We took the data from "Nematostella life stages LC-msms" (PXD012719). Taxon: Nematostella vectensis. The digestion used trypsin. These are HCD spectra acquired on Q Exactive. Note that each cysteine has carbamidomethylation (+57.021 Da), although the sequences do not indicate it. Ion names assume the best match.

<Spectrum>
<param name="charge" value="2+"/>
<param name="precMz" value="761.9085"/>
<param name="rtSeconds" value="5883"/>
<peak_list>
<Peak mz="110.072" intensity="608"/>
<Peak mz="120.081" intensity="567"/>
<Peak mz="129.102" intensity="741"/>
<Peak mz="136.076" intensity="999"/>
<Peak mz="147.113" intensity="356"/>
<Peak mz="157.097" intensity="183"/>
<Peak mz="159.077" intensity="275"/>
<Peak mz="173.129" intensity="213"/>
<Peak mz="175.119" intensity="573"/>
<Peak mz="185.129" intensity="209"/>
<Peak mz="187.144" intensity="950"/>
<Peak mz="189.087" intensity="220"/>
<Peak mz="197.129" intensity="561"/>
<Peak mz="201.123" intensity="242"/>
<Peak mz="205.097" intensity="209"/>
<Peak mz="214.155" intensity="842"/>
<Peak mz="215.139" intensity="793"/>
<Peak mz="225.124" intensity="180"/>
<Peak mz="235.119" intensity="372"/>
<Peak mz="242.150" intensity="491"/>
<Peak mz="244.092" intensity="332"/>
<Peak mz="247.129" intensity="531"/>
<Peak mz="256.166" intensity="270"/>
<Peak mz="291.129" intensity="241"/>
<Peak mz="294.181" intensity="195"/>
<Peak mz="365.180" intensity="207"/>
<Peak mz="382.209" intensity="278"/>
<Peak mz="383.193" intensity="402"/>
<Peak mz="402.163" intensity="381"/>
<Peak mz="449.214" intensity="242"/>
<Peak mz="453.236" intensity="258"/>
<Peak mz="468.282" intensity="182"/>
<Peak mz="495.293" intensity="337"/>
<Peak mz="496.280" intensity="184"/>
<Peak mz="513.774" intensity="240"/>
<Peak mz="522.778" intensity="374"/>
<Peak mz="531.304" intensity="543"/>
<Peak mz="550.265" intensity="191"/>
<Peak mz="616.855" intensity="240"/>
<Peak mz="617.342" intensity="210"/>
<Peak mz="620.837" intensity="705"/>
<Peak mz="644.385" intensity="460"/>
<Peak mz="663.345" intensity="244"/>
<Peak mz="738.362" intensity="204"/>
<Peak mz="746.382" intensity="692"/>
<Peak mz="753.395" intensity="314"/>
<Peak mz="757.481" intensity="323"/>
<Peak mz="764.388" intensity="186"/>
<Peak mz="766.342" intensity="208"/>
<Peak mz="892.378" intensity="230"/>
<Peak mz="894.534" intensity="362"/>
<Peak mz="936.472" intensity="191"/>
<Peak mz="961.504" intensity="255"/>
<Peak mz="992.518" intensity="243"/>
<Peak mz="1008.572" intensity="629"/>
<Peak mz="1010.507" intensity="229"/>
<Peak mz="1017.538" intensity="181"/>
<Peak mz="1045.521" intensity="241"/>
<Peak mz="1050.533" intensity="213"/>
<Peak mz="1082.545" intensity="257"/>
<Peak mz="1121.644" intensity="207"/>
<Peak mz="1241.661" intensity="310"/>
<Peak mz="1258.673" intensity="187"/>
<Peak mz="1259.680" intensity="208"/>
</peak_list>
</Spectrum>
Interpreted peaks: 175.119 [y1]; 531.304 [y4]; 644.385 [y5]; 757.481 [y6]; 894.534 [y7]; 1008.572 [y8]; 1121.644 [y9]; 159.077 [b2]; 402.163 [b4]; 766.342 [b7]; 992.518 [b9]; 496.280 [y8-NH3 2+]; 616.855 [y10-NH3 2+]; 753.395 [precursor-NH3 2+]; 110.072 [immonium H]
Putative peptide: SADQINHLIGWIR (99%)
PTMs: none
Formula: C68H107N21O19
Calculated mass: 1521.8052 Da
Precursor mass error: -1.8 ppm
Bonds covered: 8 of 12
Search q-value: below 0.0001
Neutral mass: 1521.802 Da
Order taken from the database: S1-A2, D3-Q4, G10-I12